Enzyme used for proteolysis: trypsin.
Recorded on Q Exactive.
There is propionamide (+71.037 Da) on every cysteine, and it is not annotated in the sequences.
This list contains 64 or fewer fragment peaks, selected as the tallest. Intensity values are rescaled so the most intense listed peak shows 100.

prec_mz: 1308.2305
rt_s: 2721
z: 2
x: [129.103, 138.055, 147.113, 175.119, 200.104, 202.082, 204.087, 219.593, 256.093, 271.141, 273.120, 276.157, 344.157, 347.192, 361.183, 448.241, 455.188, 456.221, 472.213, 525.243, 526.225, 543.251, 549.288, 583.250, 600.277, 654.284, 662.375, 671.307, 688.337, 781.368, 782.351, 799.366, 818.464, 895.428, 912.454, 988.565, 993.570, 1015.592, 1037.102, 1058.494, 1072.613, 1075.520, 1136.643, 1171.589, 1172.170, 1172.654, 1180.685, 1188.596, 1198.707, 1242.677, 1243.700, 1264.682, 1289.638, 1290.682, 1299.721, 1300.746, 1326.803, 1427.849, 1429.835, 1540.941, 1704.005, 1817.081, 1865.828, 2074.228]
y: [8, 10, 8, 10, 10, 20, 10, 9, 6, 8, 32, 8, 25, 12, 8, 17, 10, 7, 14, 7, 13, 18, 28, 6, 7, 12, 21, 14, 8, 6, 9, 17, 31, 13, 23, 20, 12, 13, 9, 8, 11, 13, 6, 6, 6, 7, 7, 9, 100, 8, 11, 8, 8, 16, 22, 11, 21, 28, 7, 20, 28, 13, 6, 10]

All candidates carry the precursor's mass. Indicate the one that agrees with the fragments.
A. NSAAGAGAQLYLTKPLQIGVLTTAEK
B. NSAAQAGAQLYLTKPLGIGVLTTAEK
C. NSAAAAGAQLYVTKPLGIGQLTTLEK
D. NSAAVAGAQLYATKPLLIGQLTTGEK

B fits best. b and y ions with a match: 15 for A, 30 for B, 9 for C and 7 for D.

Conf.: 99%
Fragment ions:
1198.707  y12
273.120  b3
818.464  y8
1427.849  y14
549.288  y5
1704.005  y16
344.157  b4
912.454  b10
1299.721  parent-NH3^2+
662.375  y6
1326.803  y13
1540.941  y15
202.082  b2
988.565  y10
543.251  b6
448.241  y4
799.366  b9
671.307  b8
472.213  b5
526.225  b6-NH3
895.428  b10-NH3
1817.081  y17
1075.520  b11
654.284  b8-NH3
347.192  y3
1072.613  y21^2+
200.104  internal AQ
455.188  b5-NH3
1188.596  b12
1037.102  y20^2+
782.351  b9-NH3
129.103  y1-H2O
1289.638  b13
276.157  y2
271.141  internal AAQ
147.113  y1
1242.677  y25-NH3^2+
1058.494  b11-NH3
600.277  b7
1180.685  y12-H2O
525.243  b6-H2O
1136.643  y22^2+
583.250  b7-NH3
1171.589  b12-NH3
1172.170  y23^2+
781.368  b9-H2O
256.093  b3-NH3